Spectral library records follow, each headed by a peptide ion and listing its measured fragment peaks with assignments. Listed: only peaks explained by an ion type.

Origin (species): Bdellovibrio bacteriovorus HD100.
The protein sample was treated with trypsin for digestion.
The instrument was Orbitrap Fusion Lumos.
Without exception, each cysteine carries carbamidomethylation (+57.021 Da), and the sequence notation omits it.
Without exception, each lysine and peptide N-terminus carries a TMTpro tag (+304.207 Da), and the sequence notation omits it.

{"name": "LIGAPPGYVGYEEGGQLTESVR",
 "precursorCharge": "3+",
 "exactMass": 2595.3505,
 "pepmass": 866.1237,
 "productMz": [136.075,175.119,193.097,221.092,252.134,265.117,293.112,305.215,318.144,350.134,361.219,390.304,415.196,418.299,490.260,514.265,531.381,571.287,588.404,591.309,631.445,659.440,704.393,756.493,832.453,889.470,910.567,946.492,969.464,969.961,1045.638,1073.631,1075.534,1172.696,1173.705,1204.579,1229.710,1367.635,1424.663,1523.734,1524.740],
 "RelativeIntensity": [16,6,5,2,10,2,2,3,5,3,10,5,7,11,7,5,9,5,20,12,13,100,9,3,3,8,14,23,5,8,3,10,17,3,3,13,2,5,19,3,4],
 "label": ["imm Y","y1","int(GY-CO)","int(GY)","int(PPG)","int(YE-CO)","int(YE)","intact tag","int(PGY)","int(GYE)","y3","a1","int(PPGY)","b1","y4","int(PPGYV)","b2","int(PPGYVG)","b3","y5","a4","b4","y6","b5","y7","y8","b7","y9","y18(2+)","y18(2+) M+1","a8","b8","y10","b9","b9 M+1","y11","b10","y12","y13","y14","y14 M+1"]}
Certainty: 0.99

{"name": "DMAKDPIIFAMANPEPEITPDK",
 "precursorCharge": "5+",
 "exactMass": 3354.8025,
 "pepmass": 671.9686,
 "productMz": [120.080,199.107,215.139,227.102,332.203,340.185,382.726,441.233,451.319,453.197,552.316,566.345,585.326,633.852,663.398,690.394,746.935,820.470,855.989,921.506,957.019,1014.049,1014.546,1103.627],
 "RelativeIntensity": [13,10,4,29,47,14,8,9,47,8,7,31,89,12,67,100,63,25,29,8,7,7,12,10],
 "label": ["imm F","int(TP)","int(IT)","int(PE)","y3(2+)","int(PEI)","y4(2+)","int(PEIT)","y1","int(PEPE)","y7(2+)","y2","b5(2+)","b6(2+)","y3","b7(2+)","b8(2+)","b9(2+)","b10(2+)","b11(2+)","b12(2+)","b13(2+)","b13(2+) M+1","y7"]}
Certainty: 0.99

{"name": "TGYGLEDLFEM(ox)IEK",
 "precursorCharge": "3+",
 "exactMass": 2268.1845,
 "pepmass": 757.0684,
 "productMz": [120.081,227.066,245.077,277.119,451.320,562.354,580.363,626.344,683.370,693.449,796.455,925.495,1040.525,1153.608],
 "RelativeIntensity": [14,11,13,14,75,13,100,19,46,24,20,13,94,30],
 "label": ["imm F","int(ED-H2O)","int(ED)","int(FE)","y1","y2-H2O","y2","b3","b4","y3","b5","b6","b7","b8"]}
Certainty: 0.99